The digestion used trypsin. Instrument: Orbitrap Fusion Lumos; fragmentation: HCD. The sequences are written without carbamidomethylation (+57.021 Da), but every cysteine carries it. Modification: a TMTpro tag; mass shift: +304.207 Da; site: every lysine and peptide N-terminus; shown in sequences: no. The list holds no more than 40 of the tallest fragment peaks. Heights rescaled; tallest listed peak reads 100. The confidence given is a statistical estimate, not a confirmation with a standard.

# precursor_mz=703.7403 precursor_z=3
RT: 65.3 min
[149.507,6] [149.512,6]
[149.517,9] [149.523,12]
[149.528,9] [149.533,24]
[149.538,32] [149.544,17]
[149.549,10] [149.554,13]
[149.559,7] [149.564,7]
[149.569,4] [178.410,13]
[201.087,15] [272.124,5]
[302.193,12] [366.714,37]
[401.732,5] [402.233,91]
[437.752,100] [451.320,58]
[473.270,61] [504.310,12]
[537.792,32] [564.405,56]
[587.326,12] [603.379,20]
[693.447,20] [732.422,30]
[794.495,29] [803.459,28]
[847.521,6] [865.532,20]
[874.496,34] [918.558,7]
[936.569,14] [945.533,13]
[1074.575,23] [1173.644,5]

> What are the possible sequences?
AAGVEAAAEVAATEIK
Confidence in the match: 0.99

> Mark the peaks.
451.320 y1, 564.405 y2, 693.447 y3, 794.495 y4, 865.532 y5, 936.569 y6, 504.310 b3, 603.379 b4, 732.422 b5, 803.459 b6, 874.496 b7, 945.533 b8, 1074.575 b9, 1173.644 b10, 847.521 y5-H2O, 918.558 y6-H2O, 201.087 int(EA), 272.124 int(EAA)

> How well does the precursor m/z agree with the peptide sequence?
Calculated m/z 703.7398 implies an error of +0.8 ppm.

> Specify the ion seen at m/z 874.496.
The signal at m/z 874.496 is annotated b7: the first 7 residues (AAGVEAA), charge 1+.